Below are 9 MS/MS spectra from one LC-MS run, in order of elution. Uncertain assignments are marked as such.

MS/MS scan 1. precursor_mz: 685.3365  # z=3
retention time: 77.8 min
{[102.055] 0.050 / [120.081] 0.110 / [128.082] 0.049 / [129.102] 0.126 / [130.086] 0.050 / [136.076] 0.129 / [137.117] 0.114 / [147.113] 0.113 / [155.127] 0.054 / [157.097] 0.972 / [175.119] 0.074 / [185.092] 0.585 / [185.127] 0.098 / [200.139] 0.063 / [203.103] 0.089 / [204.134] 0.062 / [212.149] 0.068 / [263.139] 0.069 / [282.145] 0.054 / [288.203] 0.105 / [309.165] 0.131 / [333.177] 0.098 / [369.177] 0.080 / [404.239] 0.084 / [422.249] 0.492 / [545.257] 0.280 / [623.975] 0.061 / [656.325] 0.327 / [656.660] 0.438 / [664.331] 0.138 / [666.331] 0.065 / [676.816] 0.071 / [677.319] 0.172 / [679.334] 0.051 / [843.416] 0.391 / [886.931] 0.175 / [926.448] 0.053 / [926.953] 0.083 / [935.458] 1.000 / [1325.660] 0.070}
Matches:
1. SPPSPELTSEENKIPDADK: good, 90%
Backbone bonds with an ion: 7 of 18; Neutral mass: 2052.988 Da; Order not fixed by the main ion series: P5-I14, P15-D16, A17-D18
Explained peaks:
935.458 → y17²⁺
157.097 → a2
185.092 → b2
656.660 → y18³⁺ iso1
843.416 → y15²⁺
656.325 → y18³⁺
545.257 → y5
886.931 → y16²⁺
129.102 → y1-H2O
147.113 → y1
333.177 → y3
926.953 → y17-NH3²⁺
369.177 → b4
623.975 → y17³⁺
282.145 → b3
926.448 → y17-H2O²⁺
679.334 → prec-H2O³⁺
102.055 → Imm-E
130.086 → y1-NH3

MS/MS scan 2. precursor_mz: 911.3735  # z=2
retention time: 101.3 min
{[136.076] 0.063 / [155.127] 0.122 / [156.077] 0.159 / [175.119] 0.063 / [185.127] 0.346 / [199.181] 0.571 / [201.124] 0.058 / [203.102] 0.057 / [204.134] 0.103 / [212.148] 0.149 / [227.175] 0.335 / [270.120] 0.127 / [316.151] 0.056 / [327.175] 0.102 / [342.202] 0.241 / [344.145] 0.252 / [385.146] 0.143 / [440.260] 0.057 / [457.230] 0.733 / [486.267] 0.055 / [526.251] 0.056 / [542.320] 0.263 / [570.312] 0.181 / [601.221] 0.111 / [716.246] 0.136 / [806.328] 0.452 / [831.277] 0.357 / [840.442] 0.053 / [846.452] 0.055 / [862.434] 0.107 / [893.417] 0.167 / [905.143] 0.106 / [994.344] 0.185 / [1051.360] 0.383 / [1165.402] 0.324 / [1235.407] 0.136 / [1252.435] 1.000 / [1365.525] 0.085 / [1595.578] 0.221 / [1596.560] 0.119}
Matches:
1. LLDDISNGYDDSEDGGH: firm, 99%
Backbone bonds with an ion: 13 of 16; Neutral mass: 1820.732 Da; Order not fixed by the main ion series: S12-E13
Explained peaks:
1252.435 → y12
457.230 → b4
199.181 → a2
1051.360 → y10
831.277 → y8
227.175 → b2
1165.402 → y11
542.320 → a5
344.145 → int LDD
342.202 → b3
1595.578 → y15
994.344 → y9
570.312 → b5
156.077 → y1
385.146 → y4
716.246 → y7
1235.407 → y12-NH3
270.120 → y3
601.221 → y6
1365.525 → y13
136.076 → Imm-Y
201.124 → int IS
316.151 → int DIS

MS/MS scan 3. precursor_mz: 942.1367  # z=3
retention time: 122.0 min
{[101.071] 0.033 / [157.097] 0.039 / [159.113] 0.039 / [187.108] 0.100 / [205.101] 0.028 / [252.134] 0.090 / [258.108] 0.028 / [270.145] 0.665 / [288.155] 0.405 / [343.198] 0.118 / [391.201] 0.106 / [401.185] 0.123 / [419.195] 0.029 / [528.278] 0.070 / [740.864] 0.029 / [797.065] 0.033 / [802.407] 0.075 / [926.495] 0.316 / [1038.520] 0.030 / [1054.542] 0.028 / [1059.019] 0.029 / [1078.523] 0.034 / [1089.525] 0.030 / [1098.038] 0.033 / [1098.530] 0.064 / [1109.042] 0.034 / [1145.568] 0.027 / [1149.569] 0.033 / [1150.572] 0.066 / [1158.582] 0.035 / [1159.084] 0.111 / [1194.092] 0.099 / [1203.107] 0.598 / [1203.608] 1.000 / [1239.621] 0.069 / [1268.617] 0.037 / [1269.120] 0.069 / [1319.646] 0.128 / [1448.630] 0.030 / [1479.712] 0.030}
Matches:
1. VSTMPLSTSSHSLQQGQQPTSLHTTVA at M+1: fair, 65%
2. VSTMPLSTSSHSLQQ[Deamidated]GQQPTSLHTTVA: speculative, 10%
3. VSTMPLSTSSHSLQ[Deamidated]QGQQPTSLHTTVA: speculative, 10%
Neutral mass: 2823.388 Da (M+1 peak)
Explained peaks, assuming the first:
1203.608 → y23²⁺ iso1
270.145 → b3-H2O
1203.107 → y23²⁺
288.155 → b3
926.495 → y9
401.185 → b4-H2O
391.201 → a4
187.108 → b2
1194.092 → y23-H2O²⁺
528.278 → y5
1269.120 → y24²⁺ iso1
1239.621 → y12
1098.530 → y21²⁺ iso1
159.113 → a2
1268.617 → y24²⁺
101.071 → Imm-Q
1098.038 → y21²⁺
1089.525 → y21-NH3²⁺
419.195 → b4
1145.568 → y22-H2O²⁺

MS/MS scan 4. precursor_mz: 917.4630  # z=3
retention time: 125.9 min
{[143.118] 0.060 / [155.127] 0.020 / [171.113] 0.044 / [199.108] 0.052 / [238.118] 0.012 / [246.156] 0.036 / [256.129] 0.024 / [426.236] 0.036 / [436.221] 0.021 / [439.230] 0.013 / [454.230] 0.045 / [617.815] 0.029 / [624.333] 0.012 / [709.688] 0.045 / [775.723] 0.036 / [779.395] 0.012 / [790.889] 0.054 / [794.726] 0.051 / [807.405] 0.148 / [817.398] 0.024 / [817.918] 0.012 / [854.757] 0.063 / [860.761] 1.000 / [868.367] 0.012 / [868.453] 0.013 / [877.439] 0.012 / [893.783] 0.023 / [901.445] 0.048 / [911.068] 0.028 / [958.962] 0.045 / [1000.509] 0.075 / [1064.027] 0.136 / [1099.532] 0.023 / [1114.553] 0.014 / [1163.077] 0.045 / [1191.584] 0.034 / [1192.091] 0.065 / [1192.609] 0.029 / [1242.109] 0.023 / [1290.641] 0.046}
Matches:
1. AVPTGPTPLDSTPPGGAPHPLTGQEEAR: good, 90%
Backbone bonds with an ion: 13 of 27; Neutral mass: 2749.367 Da; Order not fixed by the main ion series: P8-L9, S11-T12, P13-A17, P18-H19, P20-E26, A27-R28
Explained peaks:
860.761 → y26³⁺
807.405 → y16²⁺
1064.027 → y21²⁺
1000.509 → y9
1192.091 → y24²⁺ iso1
143.118 → a2
901.445 → y18²⁺
1290.641 → y26²⁺
1163.077 → y23²⁺
454.230 → int PTGPT
958.962 → y19²⁺
171.113 → b2
426.236 → b5
246.156 → y2
1191.584 → y24²⁺
617.815 → y11²⁺
256.129 → int PTG
1242.109 → y25²⁺
893.783 → y27³⁺
1114.553 → y22²⁺
624.333 → b7
238.118 → int PTG-H2O

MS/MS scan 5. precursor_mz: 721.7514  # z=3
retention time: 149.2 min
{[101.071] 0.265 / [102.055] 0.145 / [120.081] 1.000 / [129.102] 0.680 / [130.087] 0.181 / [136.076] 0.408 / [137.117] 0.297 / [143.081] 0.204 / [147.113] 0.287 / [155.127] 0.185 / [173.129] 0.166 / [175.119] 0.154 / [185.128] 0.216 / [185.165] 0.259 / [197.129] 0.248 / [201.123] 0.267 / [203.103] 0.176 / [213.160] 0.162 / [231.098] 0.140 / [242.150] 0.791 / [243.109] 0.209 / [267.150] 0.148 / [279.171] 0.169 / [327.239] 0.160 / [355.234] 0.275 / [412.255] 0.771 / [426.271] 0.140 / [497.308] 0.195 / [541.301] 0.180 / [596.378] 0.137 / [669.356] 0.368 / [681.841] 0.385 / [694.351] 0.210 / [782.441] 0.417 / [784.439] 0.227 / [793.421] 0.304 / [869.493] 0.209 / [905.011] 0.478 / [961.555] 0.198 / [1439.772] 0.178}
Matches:
1. AAVIAAVKPLSSSSVLQEPPAK: firm, 99%
Backbone bonds with an ion: 12 of 21; Neutral mass: 2162.232 Da; Order not fixed by the main ion series: P9-V15, P19-A21
Explained peaks:
242.150 → b3
412.255 → y4
129.102 → y1-H2O
905.011 → y18²⁺
782.441 → y7
669.356 → y6
147.113 → y1
355.234 → b4
201.123 → y2-NH3
101.071 → Imm-Q
185.165 → int VI-CO
784.439 → y15²⁺
185.128 → int IA
869.493 → y17²⁺
143.081 → b2
961.555 → y19²⁺
497.308 → b6
130.087 → y1-NH3
541.301 → y5
1439.772 → y14
213.160 → int VI
327.239 → a4
102.055 → Imm-E
426.271 → b5
596.378 → b7

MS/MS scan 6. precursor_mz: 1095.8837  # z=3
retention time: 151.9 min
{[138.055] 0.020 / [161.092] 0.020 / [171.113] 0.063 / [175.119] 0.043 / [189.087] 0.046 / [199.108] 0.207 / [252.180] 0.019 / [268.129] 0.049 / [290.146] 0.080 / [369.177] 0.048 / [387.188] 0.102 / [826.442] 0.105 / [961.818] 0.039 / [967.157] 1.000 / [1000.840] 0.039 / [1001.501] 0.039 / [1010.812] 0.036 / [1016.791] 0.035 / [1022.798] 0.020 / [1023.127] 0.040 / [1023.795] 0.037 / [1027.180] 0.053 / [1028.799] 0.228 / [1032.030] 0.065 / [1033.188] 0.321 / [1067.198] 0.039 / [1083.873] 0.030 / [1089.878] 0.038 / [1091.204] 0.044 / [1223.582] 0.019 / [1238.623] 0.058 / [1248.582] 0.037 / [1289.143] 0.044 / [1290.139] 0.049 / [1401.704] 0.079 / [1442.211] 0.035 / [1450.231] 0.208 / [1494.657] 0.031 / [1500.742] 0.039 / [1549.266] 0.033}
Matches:
1. STPTPPQTGGGLEPQAN[Deamidated]GETPQVAVIVRPDDR: fair, 80%
2. STPTPPQTGGGLEPQ[Deamidated]ANGETPQVAVIVRPDDR: speculative, 10%
Neutral mass: 3284.629 Da
Explained peaks, assuming the first:
1033.188 → y30³⁺
1450.231 → y28²⁺
826.442 → y15²⁺
387.188 → b4
290.146 → y2
1401.704 → y27²⁺
1032.030 → y19²⁺
1238.623 → y24²⁺
268.129 → b3-H2O
369.177 → b4-H2O
189.087 → b2
1289.143 → y25²⁺
175.119 → y1
1000.840 → y29³⁺
1500.742 → y29²⁺
1089.878 → prec-H2O³⁺
161.092 → a2
1223.582 → b13

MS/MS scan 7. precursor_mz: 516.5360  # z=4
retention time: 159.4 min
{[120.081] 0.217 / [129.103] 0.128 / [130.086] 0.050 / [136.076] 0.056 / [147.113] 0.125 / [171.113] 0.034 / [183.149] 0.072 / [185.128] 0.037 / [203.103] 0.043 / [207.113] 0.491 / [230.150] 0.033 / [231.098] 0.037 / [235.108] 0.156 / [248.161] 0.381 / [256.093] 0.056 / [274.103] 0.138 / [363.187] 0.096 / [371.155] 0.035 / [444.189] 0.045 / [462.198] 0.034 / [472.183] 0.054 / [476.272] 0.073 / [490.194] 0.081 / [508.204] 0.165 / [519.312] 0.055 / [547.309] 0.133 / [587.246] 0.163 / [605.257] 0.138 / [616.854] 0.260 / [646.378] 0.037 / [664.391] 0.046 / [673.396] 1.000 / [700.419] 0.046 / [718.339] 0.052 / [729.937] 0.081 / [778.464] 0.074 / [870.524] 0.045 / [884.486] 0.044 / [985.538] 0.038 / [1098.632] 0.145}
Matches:
1. SFASDPILYRPVAVALDTK: firm, 99%
Backbone bonds with an ion: 11 of 18; Neutral mass: 2062.115 Da; Order not fixed by the main ion series: S1-F2, A3-D5, Y9-A13
Explained peaks:
673.396 → y12²⁺
207.113 → a2
248.161 → y2
616.854 → y11²⁺
120.081 → Imm-F
508.204 → b5
587.246 → b6-H2O
235.108 → b2
605.257 → b6
274.103 → int ASD
547.309 → y5
129.103 → y1-H2O
147.113 → y1
363.187 → y3
729.937 → y13²⁺
490.194 → b5-H2O
778.464 → y14²⁺
476.272 → y4
136.076 → Imm-Y
256.093 → int ASD-H2O
519.312 → y14³⁺
718.339 → b7
130.086 → y1-NH3
664.391 → y12-H2O²⁺
646.378 → y6
185.128 → int AL
371.155 → int ASDP
171.113 → int VA
230.150 → y2-H2O

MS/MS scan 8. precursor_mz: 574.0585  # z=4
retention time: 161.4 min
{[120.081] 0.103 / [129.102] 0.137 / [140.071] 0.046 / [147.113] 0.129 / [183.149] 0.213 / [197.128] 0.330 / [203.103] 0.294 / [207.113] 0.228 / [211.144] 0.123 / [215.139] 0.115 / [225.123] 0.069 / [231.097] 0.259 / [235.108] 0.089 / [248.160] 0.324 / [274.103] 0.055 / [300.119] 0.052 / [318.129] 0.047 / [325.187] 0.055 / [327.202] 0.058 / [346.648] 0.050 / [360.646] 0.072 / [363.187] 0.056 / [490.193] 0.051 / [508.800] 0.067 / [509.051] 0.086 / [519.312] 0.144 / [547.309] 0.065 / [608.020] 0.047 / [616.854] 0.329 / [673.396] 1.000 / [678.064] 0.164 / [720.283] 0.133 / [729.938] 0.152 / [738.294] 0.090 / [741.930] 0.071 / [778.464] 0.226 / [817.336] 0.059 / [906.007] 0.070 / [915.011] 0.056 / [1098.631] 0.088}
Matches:
1. TESFASDPILYRPVAVALDTK: firm, 99%
Backbone bonds with an ion: 11 of 20; Neutral mass: 2292.205 Da; Order not fixed by the main ion series: T1-E2, A5-D7, Y11-V16, A17-L18
Explained peaks:
673.396 → y12²⁺
197.128 → int PV
616.854 → y11²⁺
248.160 → y2
203.103 → a2
231.097 → b2
207.113 → int SF-CO
778.464 → y14²⁺
183.149 → int PI-CO
729.938 → y13²⁺
519.312 → y14³⁺
129.102 → y1-H2O
720.283 → b7-H2O
147.113 → y1
211.144 → int PI
120.081 → Imm-F
738.294 → b7
235.108 → int SF
906.007 → y17-H2O²⁺
547.309 → y5
817.336 → b8-H2O
363.187 → y3
915.011 → y17²⁺
274.103 → int ASD
300.119 → b3-H2O
318.129 → b3

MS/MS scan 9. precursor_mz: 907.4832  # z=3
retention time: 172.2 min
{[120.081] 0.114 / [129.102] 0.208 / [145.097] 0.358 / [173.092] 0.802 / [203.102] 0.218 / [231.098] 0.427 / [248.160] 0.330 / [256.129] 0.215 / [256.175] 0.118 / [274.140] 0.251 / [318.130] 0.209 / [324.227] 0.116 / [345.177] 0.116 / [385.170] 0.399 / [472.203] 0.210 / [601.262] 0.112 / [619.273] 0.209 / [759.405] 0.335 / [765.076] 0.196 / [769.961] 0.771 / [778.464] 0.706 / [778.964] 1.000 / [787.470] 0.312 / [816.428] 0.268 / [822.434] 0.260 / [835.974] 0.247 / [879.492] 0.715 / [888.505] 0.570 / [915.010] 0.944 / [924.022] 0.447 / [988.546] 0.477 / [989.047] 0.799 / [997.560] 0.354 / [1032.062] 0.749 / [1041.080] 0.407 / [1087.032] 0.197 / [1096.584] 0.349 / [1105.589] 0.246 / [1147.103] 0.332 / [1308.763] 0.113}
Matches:
1. VRTATESFASDPILYRPVAVALDTK: good, 90%
Backbone bonds with an ion: 10 of 24; Neutral mass: 2719.428 Da; Order not fixed by the main ion series: V1-R2, T3-A4, P12-D23, T24-K25
Explained peaks:
778.964 → y14²⁺ iso1
915.010 → y17²⁺
173.092 → y3-H2O²⁺
989.047 → y18²⁺ iso1
1032.062 → y19²⁺
879.492 → y16²⁺
778.464 → y14²⁺
988.546 → y18²⁺
231.098 → int TE
1096.584 → y20²⁺
1147.103 → y21²⁺
248.160 → y2
822.434 → y23³⁺
274.140 → int TAT
835.974 → y15²⁺
203.102 → int TE-CO
256.129 → int TAT-H2O
318.130 → int TES
129.102 → y1-H2O
256.175 → b2
345.177 → y3-H2O
324.227 → int PIL
120.081 → b2-NH3²⁺

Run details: The analysed material came from Homo sapiens. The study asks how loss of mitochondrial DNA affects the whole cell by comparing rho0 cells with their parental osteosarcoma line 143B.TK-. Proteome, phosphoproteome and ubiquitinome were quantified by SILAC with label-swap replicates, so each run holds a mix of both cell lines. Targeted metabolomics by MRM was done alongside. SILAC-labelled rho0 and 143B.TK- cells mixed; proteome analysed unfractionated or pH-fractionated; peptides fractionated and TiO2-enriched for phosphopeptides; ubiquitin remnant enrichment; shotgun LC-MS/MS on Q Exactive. The sample: material: cells; strain: 143B.TK- and its rho0 derivative (mixed); method: SILAC labelling, Q Exactive; silac mix: rho0 cells versus parental 143B.TK- cells. Fragmentation mode: HCD.